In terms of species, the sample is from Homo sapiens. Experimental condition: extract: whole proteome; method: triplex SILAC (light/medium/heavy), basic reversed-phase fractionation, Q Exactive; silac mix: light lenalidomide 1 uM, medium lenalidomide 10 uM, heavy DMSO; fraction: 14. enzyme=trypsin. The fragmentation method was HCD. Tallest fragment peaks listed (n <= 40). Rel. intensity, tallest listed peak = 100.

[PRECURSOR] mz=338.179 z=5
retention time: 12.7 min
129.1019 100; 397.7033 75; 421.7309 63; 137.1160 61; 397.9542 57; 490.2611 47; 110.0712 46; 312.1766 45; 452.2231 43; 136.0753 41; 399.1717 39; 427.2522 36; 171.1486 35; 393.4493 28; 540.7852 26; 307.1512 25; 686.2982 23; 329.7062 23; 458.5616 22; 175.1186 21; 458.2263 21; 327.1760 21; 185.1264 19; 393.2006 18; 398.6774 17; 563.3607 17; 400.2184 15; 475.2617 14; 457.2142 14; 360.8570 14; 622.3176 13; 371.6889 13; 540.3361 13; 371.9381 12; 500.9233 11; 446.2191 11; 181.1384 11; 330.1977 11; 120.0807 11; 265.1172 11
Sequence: VSKEYTHSRPQAQR
Match confidence: 0.99
Alternative assignments: -
Mods: none
Source protein: Tumor necrosis factor alpha-induced protein 8-like protein 2 (TNFAIP8L2, Q6P589)
Location: 45-58
Matched peaks: immonium H = 110.0712; immonium Y = 136.0753; y_1 = 175.1186; y_8^3+ = 327.1760; y_9^3+ = 360.8570; y_7^2+ = 421.7309; y_11^3+ = 458.2263; y_11^3+ isotope = 458.5616; y_8^2+ = 490.2611; y_12^3+ = 500.9233; y_9^2+ = 540.7852; y_10^2+ = 622.3176